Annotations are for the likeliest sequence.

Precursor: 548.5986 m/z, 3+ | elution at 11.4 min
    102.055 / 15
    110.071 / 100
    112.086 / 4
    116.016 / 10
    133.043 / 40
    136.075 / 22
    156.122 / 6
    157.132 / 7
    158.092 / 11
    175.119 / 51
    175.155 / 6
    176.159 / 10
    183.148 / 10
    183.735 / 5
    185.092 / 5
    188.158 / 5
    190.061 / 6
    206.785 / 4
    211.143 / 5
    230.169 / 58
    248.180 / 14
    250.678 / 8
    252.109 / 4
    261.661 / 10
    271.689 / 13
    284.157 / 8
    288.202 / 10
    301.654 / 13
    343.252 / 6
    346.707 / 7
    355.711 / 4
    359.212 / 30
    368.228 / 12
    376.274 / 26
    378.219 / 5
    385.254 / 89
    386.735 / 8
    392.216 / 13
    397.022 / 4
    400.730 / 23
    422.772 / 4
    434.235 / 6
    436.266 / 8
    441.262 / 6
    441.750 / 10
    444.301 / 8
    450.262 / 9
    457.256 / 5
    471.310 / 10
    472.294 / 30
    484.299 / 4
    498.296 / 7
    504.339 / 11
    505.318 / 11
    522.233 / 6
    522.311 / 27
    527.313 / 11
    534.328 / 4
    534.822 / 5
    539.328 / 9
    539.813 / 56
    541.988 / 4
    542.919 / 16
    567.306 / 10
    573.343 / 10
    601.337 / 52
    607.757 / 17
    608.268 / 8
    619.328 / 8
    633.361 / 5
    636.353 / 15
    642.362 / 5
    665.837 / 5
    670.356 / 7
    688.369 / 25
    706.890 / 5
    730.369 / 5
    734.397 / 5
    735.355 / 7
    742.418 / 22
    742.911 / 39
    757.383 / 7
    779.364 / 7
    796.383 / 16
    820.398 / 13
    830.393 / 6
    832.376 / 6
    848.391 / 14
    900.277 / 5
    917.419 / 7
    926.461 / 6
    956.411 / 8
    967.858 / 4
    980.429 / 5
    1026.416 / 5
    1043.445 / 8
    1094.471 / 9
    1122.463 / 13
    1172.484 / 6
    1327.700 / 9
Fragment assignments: 175.119 -> y1; 288.202 -> y2; 385.254 -> y3; 522.311 -> y4; 261.661 -> y4 2+; 636.353 -> y5; 796.383 -> y6; 956.411 -> y7; 1043.445 -> y8; 522.233 -> y8 2+; 1172.484 -> y9; 359.212 -> b1; 472.294 -> b2; 601.337 -> b3; 688.369 -> b4; 848.391 -> b5; 1122.463 -> b7; 158.092 -> y1-NH3; 368.228 -> y3-NH3; 619.328 -> y5-NH3; 779.364 -> y6-NH3; 1026.416 -> y8-NH3; 670.356 -> b4-H2O; 830.393 -> b5-H2O; 444.301 -> a2; 573.343 -> a3; 820.398 -> a5; 1094.471 -> a7; 542.919 -> p-NH3 3+; 183.148 -> internal PL-CO; 211.143 -> internal PL; 252.109 -> internal NH; 102.055 -> immonium E; 110.071 -> immonium H; 112.086 -> immonium R-NH3; 133.043 -> immonium C(cam); 230.169 -> cleaved tag
Top candidate: (tmt)-ELESC(cam)C(cam)NHPLR
Probability: 0.99
Could also be: nothing close
Modified residues: a TMT 6/10/11-plex tag on the N-terminus, carbamidomethylation on C5 and carbamidomethylation on C6
Calculated mass: 1642.7759 Da
Precursor error: -1.1 ppm
Bond coverage: 10 of 10
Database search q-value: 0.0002
Protein: Pleckstrin homology and RhoGEF domain containing G4 (PLEKHG4, A0A8V0ZJ14)
Residues: 1614-1624
Neutral mass: 1642.774 Da
Order not shown by the fragments: none

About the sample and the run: The sample comes from Gallus gallus. Experimental condition: strain: specific-pathogen-free chicken; material: bursa of Fabricius; fraction: 5. Digested with trypsin. Instrument = Q Exactive Plus; fragmentation = HCD.